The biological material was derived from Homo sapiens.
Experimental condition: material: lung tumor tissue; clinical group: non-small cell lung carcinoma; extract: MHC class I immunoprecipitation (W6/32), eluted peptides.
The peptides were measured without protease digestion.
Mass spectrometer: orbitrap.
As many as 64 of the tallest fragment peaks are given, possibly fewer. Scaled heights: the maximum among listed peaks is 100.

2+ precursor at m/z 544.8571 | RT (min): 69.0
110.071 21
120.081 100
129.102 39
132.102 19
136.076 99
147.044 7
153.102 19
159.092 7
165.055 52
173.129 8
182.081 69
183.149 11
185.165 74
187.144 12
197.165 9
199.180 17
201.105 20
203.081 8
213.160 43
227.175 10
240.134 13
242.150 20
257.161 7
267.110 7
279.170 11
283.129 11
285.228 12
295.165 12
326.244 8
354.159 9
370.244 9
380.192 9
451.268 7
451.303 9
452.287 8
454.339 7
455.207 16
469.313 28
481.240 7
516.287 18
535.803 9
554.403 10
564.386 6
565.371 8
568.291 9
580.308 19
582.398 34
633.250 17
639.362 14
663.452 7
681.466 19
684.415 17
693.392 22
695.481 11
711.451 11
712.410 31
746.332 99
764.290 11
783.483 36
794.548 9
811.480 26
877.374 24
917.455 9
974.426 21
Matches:
- VLLQKVLLY [99%]
Formula: C54H93N11O12
Monoisotopic mass: 1087.7005 Da
Error: -0.8 ppm
Explained intensity: 33%
Protein's organism: Homo sapiens
Measured neutral mass: 1087.700 Da
Ion assignments: 136.076 [Imm-Y], 182.081 [y1], 185.165 [a2], 213.160 [b2], 295.165 [y2], 326.244 [b3], 370.244 [LQK internal], 454.339 [KVLL internal], 469.313 [LQKV internal], 554.403 [a5], 564.386 [b5-H2O], 565.371 [b5-NH3], 582.398 [b5], 663.452 [b6-H2O], 681.466 [b6], 794.548 [b7]